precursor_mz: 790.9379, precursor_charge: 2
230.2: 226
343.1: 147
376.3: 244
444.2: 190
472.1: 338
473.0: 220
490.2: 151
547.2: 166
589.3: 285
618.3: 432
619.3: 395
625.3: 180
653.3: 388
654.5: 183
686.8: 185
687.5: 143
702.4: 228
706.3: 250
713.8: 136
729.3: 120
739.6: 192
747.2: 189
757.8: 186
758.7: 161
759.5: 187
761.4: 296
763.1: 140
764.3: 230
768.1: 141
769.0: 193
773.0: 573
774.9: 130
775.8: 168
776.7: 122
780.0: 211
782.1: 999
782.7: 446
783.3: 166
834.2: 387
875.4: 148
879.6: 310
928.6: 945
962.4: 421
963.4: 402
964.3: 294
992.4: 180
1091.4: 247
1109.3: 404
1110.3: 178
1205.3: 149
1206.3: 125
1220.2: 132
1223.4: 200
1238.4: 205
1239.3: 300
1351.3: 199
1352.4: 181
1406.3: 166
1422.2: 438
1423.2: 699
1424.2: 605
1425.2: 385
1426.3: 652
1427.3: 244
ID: [+229.1629]-LEFSQEANGK[+229.1629]
Posterior probability: 0.98
Formula: C64[13C]8H115N15[15N]2O22; Calculated monoisotopic mass: 1579.8612 Da; Mass error: +0.1 ppm; Bond coverage: 8 of 9; Protein: Ras-related protein Rab-33A (Rab33a, P97950); Position in protein: 223-232; Protein's organism: Mus musculus; Measured neutral mass: 1579.861 Da; Order not fixed by the main ion series: N8-G9
Interpreted peaks:
230.2: 226 (unassigned)
343.1: 147 (b1)
376.3: 244 (y1)
444.2: 190 (a2)
472.1: 338 (b2)
473.0: 220 (unassigned)
490.2: 151 (unassigned)
547.2: 166 (y3)
589.3: 285 (unassigned)
618.3: 432 (y4)
619.3: 395 (unassigned)
625.3: 180 (unassigned)
653.3: 388 (unassigned)
654.5: 183 (unassigned)
686.8: 185 (unassigned)
687.5: 143 (unassigned)
702.4: 228 (unassigned)
706.3: 250 (b4)
713.8: 136 (unassigned)
729.3: 120 (unassigned)
739.6: 192 (unassigned)
747.2: 189 (y5)
757.8: 186 (unassigned)
758.7: 161 (unassigned)
759.5: 187 (unassigned)
761.4: 296 (unassigned)
763.1: 140 (unassigned)
764.3: 230 (unassigned)
768.1: 141 (unassigned)
769.0: 193 (unassigned)
773.0: 573 (unassigned)
774.9: 130 (unassigned)
775.8: 168 (unassigned)
776.7: 122 (unassigned)
780.0: 211 (unassigned)
782.1: 999 (parent-H2O^2)
782.7: 446 (unassigned)
783.3: 166 (unassigned)
834.2: 387 (b5)
875.4: 148 (y6)
879.6: 310 (unassigned)
928.6: 945 (unassigned)
962.4: 421 (y7)
963.4: 402 (unassigned)
964.3: 294 (unassigned)
992.4: 180 (unassigned)
1091.4: 247 (y8-H2O)
1109.3: 404 (y8)
1110.3: 178 (y8 13C)
1205.3: 149 (b9)
1206.3: 125 (b9 13C)
1220.2: 132 (unassigned)
1223.4: 200 (unassigned)
1238.4: 205 (y9)
1239.3: 300 (unassigned)
1351.3: 199 (unassigned)
1352.4: 181 (unassigned)
1406.3: 166 (unassigned)
1422.2: 438 (unassigned)
1423.2: 699 (unassigned)
1424.2: 605 (unassigned)
1425.2: 385 (unassigned)
1426.3: 652 (unassigned)
1427.3: 244 (unassigned)

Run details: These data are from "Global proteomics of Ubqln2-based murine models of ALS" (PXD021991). Species in the dataset: Homo sapiens and Mus musculus. Sample details: material: hippocampus; tmt channels: Ubqln2 knockout and wild type littermates mixed; method: TMT10-plex SPS-MS3, Orbitrap Fusion; fraction: 6. Digest: trypsin. Precursor fragmentation: CID. MS2 resolution: low (0.5 m/z tolerance).